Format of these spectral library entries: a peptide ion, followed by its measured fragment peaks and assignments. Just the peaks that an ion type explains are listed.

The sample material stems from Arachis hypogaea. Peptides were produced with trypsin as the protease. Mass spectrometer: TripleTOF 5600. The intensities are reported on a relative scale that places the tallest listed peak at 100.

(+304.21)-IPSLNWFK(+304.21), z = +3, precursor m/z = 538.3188
{157.097, 9.4} "PS-CO internal"
{159.092, 86.1} "immonium W"
{167.082, 11.1} "PS-H2O internal"
{185.092, 7.0} "PS internal"
{305.210, 26.7} "whole tag"
{390.300, 16.6} "a_1"
{412.217, 7.5} "PSLN internal"
{418.292, 100.0} "b_1"
{451.313, 75.0} "y_1"
{515.352, 3.1} "b_2"
{584.374, 9.3} "b_3-H2O"
{598.351, 4.4} "y_7++"
{598.376, 26.9} "y_2"
{602.385, 9.0} "b_3"
{697.458, 3.2} "b_4-H2O"
{715.461, 6.3} "b_4"
{784.469, 9.1} "y_3"
{829.503, 14.9} "b_5"
{898.499, 5.0} "y_4"
Chance of being right: 0.99

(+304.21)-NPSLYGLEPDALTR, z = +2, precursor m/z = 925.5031
{175.122, 15.1} "y_1"
{391.260, 9.6} "a_1"
{419.253, 100.0} "b_1"
{460.283, 41.9} "y_4"
{603.335, 14.2} "b_3"
{631.345, 8.3} "PSLYGL internal"
{672.375, 34.2} "y_6"
{879.501, 8.8} "b_5"
{916.995, 12.8} "prec-NH3++"
{936.504, 11.7} "b_6"
{971.515, 27.8} "y_9"
{1049.591, 11.7} "b_7"
{1134.561, 23.6} "y_10"
{1178.624, 20.3} "b_8"
{1247.658, 10.8} "y_11"
{1334.712, 20.1} "y_12"
{1413.718, 10.6} "y_13-H2O"
{1431.736, 90.8} "y_13"
Chance of being right: 0.99